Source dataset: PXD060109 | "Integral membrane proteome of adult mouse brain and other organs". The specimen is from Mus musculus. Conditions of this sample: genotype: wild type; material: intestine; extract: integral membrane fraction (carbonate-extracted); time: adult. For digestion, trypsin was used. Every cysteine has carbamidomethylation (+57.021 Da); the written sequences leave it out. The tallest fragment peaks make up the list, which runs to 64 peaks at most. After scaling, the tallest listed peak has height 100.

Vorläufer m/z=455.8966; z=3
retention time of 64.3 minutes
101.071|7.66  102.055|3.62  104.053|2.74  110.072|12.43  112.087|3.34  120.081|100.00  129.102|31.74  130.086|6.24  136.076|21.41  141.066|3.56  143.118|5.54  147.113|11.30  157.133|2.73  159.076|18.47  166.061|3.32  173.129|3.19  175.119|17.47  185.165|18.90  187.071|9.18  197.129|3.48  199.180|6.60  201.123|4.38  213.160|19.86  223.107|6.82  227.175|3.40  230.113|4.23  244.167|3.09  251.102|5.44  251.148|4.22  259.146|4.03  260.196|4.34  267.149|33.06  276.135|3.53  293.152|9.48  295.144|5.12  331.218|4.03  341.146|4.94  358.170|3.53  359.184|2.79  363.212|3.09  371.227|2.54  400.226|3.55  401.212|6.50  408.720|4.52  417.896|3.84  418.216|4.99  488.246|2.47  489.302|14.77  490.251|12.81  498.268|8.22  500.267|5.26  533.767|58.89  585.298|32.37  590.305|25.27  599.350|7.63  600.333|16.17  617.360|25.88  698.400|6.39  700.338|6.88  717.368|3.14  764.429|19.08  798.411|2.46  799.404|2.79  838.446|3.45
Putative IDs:
#1 DAISYVAEGERR (confidence 99%)
Modifications: none
Molecular formula: C57H92N18O21
Calculated monoisotopic mass: 1364.6684 Da
Mass error: -0.3 ppm
Cleavages seen: 8 of 11
Protein: Sodium/hydrogen exchanger 3 (Slc9a3, G3X939)
Position in protein: 537-548
Precursor neutral mass: 1364.668 Da
Order not shown by the fragments: D1-A2, A7-E8, G9-E10
Marked peaks: 175.119 y1 | 331.218 y2 | 259.146 y4 2+ | 717.368 y6 | 359.184 y6 2+ | 408.720 y7 2+ | 490.251 y8 2+ | 533.767 y9 2+ | 590.305 y10 2+ | 187.071 b2 | 700.338 y6-NH3 | 799.404 y7-NH3 | 159.076 a2 | 102.055 immonium E | 112.087 immonium R-NH3 | 136.076 immonium Y